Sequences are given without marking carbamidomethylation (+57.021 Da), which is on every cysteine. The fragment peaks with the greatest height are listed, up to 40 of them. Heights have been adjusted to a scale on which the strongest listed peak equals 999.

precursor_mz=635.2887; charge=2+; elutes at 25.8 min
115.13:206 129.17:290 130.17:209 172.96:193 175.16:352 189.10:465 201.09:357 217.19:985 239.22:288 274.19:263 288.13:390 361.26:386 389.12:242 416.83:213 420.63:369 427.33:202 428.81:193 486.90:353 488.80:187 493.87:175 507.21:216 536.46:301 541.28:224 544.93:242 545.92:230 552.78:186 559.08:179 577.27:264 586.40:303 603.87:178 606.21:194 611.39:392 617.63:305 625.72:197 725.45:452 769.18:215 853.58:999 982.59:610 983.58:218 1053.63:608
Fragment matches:
175.16  y1
189.10  a2
217.19  b2
274.19  y2
288.13  b3
361.26  y3
389.12  a4
427.33  y7²⁺
507.21  y4-NH3
611.39  y5
725.45  y6
853.58  y7
982.59  y8
983.58  y8+i
1053.63  y9
Sequence: SEAEQNSYSVR (prob. 99%)
Theoretical neutral mass: 1268.5633 Da | Explained intensity: 53% | Cleavages seen: 8 of 10 | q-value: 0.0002 | From protein: Zinc metallopeptidase (DR_2596, Q9RR98) | Organism: Deinococcus radiodurans

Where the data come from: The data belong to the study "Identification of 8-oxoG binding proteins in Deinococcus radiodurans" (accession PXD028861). Sample source (organism): Deinococcus radiodurans R1 = ATCC 13939 = DSM 20539. The peptides result from digestion with trypsin. Frag. method: HCD. Low-resolution MS/MS; allow 0.5 m/z on fragment masses.